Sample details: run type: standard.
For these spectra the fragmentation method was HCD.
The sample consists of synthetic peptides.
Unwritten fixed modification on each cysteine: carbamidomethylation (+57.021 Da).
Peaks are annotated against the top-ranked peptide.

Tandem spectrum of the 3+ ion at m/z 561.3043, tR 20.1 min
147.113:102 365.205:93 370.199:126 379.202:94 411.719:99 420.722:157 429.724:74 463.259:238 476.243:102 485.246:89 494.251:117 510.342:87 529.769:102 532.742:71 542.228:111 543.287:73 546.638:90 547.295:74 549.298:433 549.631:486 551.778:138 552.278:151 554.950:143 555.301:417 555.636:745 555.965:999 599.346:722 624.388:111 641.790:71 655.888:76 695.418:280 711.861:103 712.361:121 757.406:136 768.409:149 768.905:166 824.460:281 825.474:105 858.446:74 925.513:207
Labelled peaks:
y1 147.113
y4 510.342
y5 624.388
y6 695.418
y7 824.460
y8 925.513
y8++ 463.259
b7 757.406
b7++ 379.202
b8 858.446
b8++ 429.724
b9++ 494.251
b10++ 529.769
b13++ 711.861
b14++ 768.409
b5-NH3 552.278
b7-H2O++ 370.199
b8-H2O++ 420.722
b9-H2O++ 485.246
precursor-H2O+++ 555.301
precursor-NH3+++ 555.636
b13++ iso1 712.361
b14++ iso1 768.905
Suggested sequence: AQRVNSTTEANIHLK (0.99)
Elemental formula: C70H120N24O24; Theoretical neutral mass: 1680.8907 Da; Error: +0.2 ppm; Explained intensity: 51%; Bond coverage: 7 of 14; Measured neutral mass: 1680.891 Da; Residues the ladder does not order: A1-T7, I12-H13